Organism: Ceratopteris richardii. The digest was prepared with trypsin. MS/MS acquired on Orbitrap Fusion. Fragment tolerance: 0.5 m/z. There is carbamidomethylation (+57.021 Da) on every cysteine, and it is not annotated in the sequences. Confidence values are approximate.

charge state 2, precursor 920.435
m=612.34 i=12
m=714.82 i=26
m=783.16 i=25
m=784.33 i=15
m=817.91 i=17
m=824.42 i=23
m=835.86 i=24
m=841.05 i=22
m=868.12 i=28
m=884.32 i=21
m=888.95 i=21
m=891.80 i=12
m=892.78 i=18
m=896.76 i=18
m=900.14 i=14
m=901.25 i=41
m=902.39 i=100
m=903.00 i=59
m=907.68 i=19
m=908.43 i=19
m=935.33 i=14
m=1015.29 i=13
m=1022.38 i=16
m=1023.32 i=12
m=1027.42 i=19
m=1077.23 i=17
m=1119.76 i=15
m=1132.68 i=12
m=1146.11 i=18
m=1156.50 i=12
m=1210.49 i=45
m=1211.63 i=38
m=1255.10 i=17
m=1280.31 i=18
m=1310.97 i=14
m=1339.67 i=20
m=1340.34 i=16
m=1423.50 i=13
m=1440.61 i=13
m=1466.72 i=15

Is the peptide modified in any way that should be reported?
None to report.

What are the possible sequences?
- SAQITESTDFDDLLER | secure

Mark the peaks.
y10 1210.49
y10 isotope 1211.63
y11 1339.67
y8 1022.38
b13 1423.50
y12 1440.61
b6-H2O 612.34
y8 isotope 1023.32

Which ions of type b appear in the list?
b13.

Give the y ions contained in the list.
y8, y10, y11 and y12.